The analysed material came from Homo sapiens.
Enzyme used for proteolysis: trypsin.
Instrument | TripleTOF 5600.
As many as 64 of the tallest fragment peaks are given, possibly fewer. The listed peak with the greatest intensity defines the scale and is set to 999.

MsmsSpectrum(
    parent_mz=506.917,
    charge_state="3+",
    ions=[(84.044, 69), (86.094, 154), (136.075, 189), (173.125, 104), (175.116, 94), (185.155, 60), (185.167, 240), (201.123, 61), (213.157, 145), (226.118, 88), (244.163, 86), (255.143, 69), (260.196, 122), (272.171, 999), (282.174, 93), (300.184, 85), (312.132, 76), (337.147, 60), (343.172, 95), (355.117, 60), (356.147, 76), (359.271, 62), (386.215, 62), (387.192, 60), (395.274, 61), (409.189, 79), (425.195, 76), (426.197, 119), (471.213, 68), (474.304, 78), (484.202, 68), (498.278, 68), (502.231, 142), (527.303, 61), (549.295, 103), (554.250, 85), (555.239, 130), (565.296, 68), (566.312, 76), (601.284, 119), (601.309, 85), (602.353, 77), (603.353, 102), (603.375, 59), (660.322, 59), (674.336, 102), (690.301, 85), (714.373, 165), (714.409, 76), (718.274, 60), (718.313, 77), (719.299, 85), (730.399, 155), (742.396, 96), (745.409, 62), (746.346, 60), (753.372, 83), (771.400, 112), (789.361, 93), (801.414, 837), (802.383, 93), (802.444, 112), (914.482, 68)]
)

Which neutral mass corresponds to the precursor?
Using (m/z − 1.00728) × 3, the mass is 1517.729 Da.

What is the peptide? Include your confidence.
APGAEEYAQQDVLK
Certainty: 99%

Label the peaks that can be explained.
136.08: immonium Y, 730.40: y6, 86.09: immonium L/I, 555.24: b6, 260.20: y2, 426.20: b5, 226.12: b3, 602.35: y5, 718.31: b7, 84.04: immonium E-H2O, 359.27: y3

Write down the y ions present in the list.
y2, y3, y5 and y6.